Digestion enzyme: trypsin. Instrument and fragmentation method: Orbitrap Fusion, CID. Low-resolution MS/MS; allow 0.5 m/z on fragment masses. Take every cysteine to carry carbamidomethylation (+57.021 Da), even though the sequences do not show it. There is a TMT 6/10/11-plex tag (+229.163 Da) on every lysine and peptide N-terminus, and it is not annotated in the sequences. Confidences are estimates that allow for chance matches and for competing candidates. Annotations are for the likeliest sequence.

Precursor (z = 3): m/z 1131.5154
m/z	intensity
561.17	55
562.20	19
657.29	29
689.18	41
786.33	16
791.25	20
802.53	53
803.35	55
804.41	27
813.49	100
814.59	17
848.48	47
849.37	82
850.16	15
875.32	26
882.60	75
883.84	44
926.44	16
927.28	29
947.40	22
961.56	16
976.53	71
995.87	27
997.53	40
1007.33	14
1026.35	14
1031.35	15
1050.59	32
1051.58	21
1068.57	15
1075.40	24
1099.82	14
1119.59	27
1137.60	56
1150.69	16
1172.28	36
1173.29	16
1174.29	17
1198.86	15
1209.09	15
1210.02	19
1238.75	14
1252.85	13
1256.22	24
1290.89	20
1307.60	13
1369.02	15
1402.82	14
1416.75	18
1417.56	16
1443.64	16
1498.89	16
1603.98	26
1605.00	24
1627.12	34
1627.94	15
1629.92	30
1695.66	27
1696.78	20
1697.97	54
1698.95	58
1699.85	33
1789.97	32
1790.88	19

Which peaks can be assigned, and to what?
y4	561.17
y5	689.18
y7	875.32
y8	976.53
y9	1075.40
y11	1307.60
y14	1695.66
y14^2	848.48
b7	961.56
b9	1252.85
b11	1498.89
b12	1627.12
b13	1697.97
b13^2	849.37
b19^2	1209.09
b23^2	1416.75
y6-H2O	786.33
b18-H2O^2	1150.69
y4 13C	562.20
b12 13C	1627.94
y14 13C	1696.78
b13 13C	1698.95

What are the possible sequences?
VVLSEGFYQDMQAPMCTMVTADQPECR (0.99)

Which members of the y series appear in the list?
y4, y5, y7, y8, y9, y11 and y14.

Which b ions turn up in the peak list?
b7, b9, b11, b12, b13, b19 and b23.

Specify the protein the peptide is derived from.
beta-N-acetylhexosaminidase (PAPYR_883, A0ABQ8UT37), residues 787 to 813.

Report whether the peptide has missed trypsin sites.
None present.